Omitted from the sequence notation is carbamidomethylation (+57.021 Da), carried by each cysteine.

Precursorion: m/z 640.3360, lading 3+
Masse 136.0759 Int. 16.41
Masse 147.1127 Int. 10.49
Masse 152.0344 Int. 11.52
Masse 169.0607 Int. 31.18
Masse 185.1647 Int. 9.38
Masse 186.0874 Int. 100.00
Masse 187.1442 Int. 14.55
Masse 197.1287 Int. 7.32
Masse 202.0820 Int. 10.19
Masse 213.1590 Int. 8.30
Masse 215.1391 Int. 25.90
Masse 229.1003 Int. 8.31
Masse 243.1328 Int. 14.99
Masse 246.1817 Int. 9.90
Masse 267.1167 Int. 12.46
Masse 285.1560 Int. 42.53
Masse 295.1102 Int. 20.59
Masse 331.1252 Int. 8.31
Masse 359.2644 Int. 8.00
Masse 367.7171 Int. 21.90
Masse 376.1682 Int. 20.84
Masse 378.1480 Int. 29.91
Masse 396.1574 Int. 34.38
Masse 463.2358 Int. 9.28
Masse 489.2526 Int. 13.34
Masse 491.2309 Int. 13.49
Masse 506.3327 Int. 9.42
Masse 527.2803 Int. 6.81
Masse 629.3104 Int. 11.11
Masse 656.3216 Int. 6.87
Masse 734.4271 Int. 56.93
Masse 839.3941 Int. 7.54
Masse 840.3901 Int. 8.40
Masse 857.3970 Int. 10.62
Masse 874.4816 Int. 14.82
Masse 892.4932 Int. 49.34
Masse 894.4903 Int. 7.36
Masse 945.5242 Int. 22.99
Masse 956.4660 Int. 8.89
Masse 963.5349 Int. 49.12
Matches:
1) GQVLEESNVAGTPMFIVK | near certain, 99%
Molecular formula: C85H139N21O27S | Monoisotopic mass: 1917.9870 Da | Precursor error: -0.4 ppm | Explained intensity: 75% | Bonds covered: 12 of 17 | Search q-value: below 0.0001 | Precursor neutral mass: 1917.986 Da | Stretches of unproven order: G1-Q2, L4-E5, S7-N8, G11-T12, P13-M14
Ion assignments: {"147.1127": "y1", "246.1817": "y2", "359.2644": "y3", "506.3327": "y4", "734.4271": "y6", "367.7171": "y6^2", "892.4932": "y8", "963.5349": "y9", "186.0874": "b2", "285.1560": "b3", "527.2803": "b5", "656.3216": "b6", "857.3970": "b8", "956.4660": "b9", "874.4816": "y8-18", "945.5242": "y9-18", "169.0607": "b2-17", "839.3941": "b8-18", "185.1647": "internal-VL-28", "202.0820": "internal-SN", "213.1590": "internal-VL", "215.1391": "internal-LE-28", "229.1003": "internal-PM", "243.1328": "internal-LE", "331.1252": "internal-ESN", "376.1682": "internal-PMF", "489.2526": "internal-PMFI"}

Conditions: The sample comes from Nematostella vectensis. Protein cleavage by trypsin. Spectra were acquired by HCD fragmentation; the instrument was Q Exactive.